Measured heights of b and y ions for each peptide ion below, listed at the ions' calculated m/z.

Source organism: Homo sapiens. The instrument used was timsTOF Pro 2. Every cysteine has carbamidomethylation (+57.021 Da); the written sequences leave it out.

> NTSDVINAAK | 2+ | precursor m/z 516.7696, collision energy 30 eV
(216.098, 270) b2
(289.187, 276) y3
(403.230, 338) y4
(418.157, 184) b4
(516.314, 444) y5
(517.225, 556) b5
(615.382, 369) y6
(630.309, 119) b6
(730.409, 590) y7
(817.441, 1000) y8
(886.427, 256) b9
(918.489, 164) y9

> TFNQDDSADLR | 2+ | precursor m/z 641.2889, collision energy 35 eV
(249.123, 406) b2
(288.203, 497) y2
(363.166, 708) b3
(403.230, 354) y3
(474.267, 406) y4
(491.225, 617) b4
(561.299, 646) y5
(606.252, 360) b5
(676.326, 1000) y6
(791.353, 783) y7
(808.311, 377) b7
(919.412, 480) y8
(1033.454, 583) y9

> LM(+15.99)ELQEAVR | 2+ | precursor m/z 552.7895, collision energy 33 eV
(261.127, 554) b2
(345.224, 374) y3
(390.169, 460) b3
(474.267, 1000) y4
(602.326, 690) y5
(631.312, 446) b5
(715.410, 338) y6
(760.355, 482) b6
(844.452, 503) y7
(991.488, 374) y8

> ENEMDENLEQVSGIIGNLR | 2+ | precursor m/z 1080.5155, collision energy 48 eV
(459.267, 720) y4
(572.352, 854) y5
(685.436, 671) y6
(742.457, 512) y7
(748.245, 622) b6
(829.489, 537) y8
(928.557, 988) y9
(975.372, 1000) b8
(1056.616, 110) y10
(1185.659, 354) y11
(1232.474, 415) b10
(1331.542, 573) b11
(1418.574, 354) b12

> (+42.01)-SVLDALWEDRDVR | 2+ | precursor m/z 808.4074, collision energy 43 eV
(274.187, 1000) y2
(457.229, 512) b4
(528.266, 457) b5
(545.315, 380) y4
(641.350, 388) b6
(660.342, 341) y5
(789.385, 527) y6
(827.430, 364) b7
(975.464, 349) y7
(1071.499, 550) b9
(1227.600, 372) b10
(1274.612, 512) y10
(1342.627, 481) b11
(1441.696, 357) b12

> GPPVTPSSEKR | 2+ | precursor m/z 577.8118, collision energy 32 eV
(452.250, 345) b5
(703.373, 879) y6
(804.421, 896) y7
(903.489, 190) y8
(1000.542, 1000) y9

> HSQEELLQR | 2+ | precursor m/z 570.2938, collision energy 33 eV
(353.157, 1000) b3
(529.346, 924) y4
(658.388, 987) y5
(787.431, 747) y6
(915.489, 456) y7
(1002.521, 949) y8

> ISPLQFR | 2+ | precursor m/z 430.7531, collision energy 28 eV
(322.187, 103) y2
(450.246, 427) y3
(563.330, 695) y4
(660.383, 1000) y5
(686.387, 52) b6
(747.415, 402) y6

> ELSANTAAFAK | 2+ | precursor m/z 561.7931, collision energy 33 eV
(330.166, 369) b3
(365.218, 1000) y3
(507.293, 324) y5
(515.246, 50) b5
(608.340, 318) y6
(687.331, 492) b7
(722.383, 698) y7
(793.420, 911) y8
(880.452, 497) y9
(905.436, 330) b9
(993.536, 134) y10

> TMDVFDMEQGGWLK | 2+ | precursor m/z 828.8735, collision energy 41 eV
(348.122, 1000) b3
(560.319, 526) y5
(817.420, 885) y7
(948.461, 859) y8
(969.369, 628) b8
(1063.488, 731) y9
(1210.556, 141) y10
(1309.625, 128) y11

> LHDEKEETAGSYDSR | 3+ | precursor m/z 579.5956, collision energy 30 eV
(491.727, 142) b8(2+)
(495.220, 241) b4
(627.273, 457) y5
(684.295, 438) y6
(738.318, 389) b13(2+)
(743.818, 123) y13(2+)
(752.357, 271) b6
(755.332, 1000) y7
(812.348, 432) y14(2+)